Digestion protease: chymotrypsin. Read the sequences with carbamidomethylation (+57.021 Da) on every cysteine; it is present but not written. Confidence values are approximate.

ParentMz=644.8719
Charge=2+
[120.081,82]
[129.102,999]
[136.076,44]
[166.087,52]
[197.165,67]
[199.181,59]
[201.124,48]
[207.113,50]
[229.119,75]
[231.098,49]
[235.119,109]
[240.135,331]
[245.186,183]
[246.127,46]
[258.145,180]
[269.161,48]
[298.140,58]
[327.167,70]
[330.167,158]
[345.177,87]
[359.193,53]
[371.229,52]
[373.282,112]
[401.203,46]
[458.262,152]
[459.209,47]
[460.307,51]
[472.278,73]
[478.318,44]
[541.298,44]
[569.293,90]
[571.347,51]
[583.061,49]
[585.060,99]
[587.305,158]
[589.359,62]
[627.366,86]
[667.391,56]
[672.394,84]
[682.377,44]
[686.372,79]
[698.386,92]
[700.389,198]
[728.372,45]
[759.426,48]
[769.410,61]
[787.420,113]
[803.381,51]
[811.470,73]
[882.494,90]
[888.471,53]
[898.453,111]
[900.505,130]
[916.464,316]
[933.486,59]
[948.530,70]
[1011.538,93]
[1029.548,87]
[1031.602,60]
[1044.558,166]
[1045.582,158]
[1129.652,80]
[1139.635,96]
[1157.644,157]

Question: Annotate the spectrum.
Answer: 245.186 is y2, 373.282 is y3, 589.359 is y5, 1031.602 is y9, 258.145 is b2, 359.193 is b3, 472.278 is b4, 587.305 is b5, 700.389 is b6, 787.420 is b7, 916.464 is b8, 1044.558 is b9, 1157.644 is b10, 571.347 is y5-18, 240.135 is b2-18, 569.293 is b5-18, 682.377 is b6-18, 769.410 is b7-18, 898.453 is b8-18, 1139.635 is b10-18, 672.394 is a6, 759.426 is a7, 888.471 is a8, 1129.652 is a10, 327.167 is SEK-18 internal, 330.167 is TLD internal, 345.177 is SEK internal, 371.229 is EKL internal, 458.262 is ISEK internal, 459.209 is ETLD internal

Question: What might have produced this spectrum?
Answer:
#1 KETLDISEKLL (near certain, 99%)

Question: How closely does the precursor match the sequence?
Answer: The theoretical m/z is 644.8716, which gives an error of +0.5 ppm.

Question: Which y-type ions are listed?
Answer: y2, y3, y5 and y9.